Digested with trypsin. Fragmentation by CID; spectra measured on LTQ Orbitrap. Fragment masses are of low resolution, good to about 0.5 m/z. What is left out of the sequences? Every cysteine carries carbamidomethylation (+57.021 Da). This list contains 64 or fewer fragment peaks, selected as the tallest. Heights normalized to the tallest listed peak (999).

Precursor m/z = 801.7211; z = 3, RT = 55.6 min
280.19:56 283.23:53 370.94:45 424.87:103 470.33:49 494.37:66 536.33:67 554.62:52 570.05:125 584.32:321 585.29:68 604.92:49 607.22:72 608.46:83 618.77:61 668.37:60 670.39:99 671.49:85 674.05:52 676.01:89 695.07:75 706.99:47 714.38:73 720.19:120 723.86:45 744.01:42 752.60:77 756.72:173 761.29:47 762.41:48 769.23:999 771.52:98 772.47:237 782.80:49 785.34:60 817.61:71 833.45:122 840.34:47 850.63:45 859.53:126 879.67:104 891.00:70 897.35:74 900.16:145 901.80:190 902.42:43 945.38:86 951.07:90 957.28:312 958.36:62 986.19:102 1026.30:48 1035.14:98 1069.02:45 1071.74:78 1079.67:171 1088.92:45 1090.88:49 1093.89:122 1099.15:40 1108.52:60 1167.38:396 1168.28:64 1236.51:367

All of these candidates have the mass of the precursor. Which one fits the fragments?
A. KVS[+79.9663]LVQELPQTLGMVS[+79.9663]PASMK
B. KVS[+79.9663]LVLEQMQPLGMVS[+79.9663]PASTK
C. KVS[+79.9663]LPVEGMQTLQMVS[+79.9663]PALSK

Answer B: KVS[+79.9663]LVLEQMQPLGMVS[+79.9663]PASTK. How many b and y ions match? 3 for A, 19 for B and 6 for C.

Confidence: 98%
Assigned peaks: {"1167.38": "y11", "1236.51": "b10", "584.32": "y11++", "957.28": "y9", "901.80": "b16-H3PO4++", "900.16": "y8", "570.05": "b10-H3PO4++", "833.45": "y15-H2O++", "720.19": "b6", "986.19": "b18-H3PO4++", "670.39": "y6", "1035.14": "b18++", "951.07": "b16++", "607.22": "b5", "1168.28": "y11 iso1", "958.36": "y9 iso1", "1108.52": "b9", "554.62": "b9++", "723.86": "b12++"}